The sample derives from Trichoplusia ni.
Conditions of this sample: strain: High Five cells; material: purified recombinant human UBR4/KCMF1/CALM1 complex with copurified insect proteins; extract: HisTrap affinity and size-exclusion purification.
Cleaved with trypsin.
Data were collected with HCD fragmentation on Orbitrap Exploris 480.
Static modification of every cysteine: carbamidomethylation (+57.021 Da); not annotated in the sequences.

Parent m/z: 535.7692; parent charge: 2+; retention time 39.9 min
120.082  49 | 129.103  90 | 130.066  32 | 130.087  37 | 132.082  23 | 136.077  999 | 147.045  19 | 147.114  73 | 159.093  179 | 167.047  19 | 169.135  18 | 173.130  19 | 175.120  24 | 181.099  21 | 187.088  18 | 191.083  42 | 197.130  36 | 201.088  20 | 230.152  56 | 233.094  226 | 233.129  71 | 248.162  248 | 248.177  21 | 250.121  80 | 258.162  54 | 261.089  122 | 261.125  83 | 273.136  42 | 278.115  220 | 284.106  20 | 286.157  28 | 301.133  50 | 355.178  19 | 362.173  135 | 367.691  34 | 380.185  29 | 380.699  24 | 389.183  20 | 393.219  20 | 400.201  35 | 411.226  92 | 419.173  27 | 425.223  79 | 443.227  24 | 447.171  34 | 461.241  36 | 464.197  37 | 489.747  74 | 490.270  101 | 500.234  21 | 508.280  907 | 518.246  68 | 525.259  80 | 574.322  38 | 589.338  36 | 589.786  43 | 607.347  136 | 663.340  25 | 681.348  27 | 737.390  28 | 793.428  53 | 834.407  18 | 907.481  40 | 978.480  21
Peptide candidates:
#1 YNWVPYTK, probability 99%
Modifications: none; Theoretical neutral mass: 1069.5233 Da; Error: +0.5 ppm; Explained intensity: 77%; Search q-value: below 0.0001; Protein match: Hemolin (LOC113507179, A0A7E5WY89); Location: 139-146; Species: Trichoplusia ni; Observed mass: 1069.524 Da
Assigned peaks: 147.114 -> y1+; 248.162 -> y2+; 411.226 -> y3+; 508.280 -> y4+; 607.347 -> y5+; 793.428 -> y6+; 907.481 -> y7+; 278.115 -> b2+; 464.197 -> b3+; 129.103 -> y1-H2O+; 130.087 -> y1-NH3+; 230.152 -> y2-H2O+; 393.219 -> y3-H2O+; 490.270 -> y4-H2O+; 589.338 -> y5-H2O+; 261.089 -> b2-NH3+; 447.171 -> b3-NH3+; 250.121 -> a2+; 169.135 -> int(VP-CO); 197.130 -> int(VP); 233.129 -> int(PY-CO); 258.162 -> int(WV-CO); 261.125 -> int(PY); 273.136 -> int(NW-CO); 286.157 -> int(WV); 301.133 -> int(NW); 362.173 -> int(PYT); 400.201 -> int(NWV); 461.241 -> int(VPYT); 136.077 -> immonium Y; 159.093 -> immonium W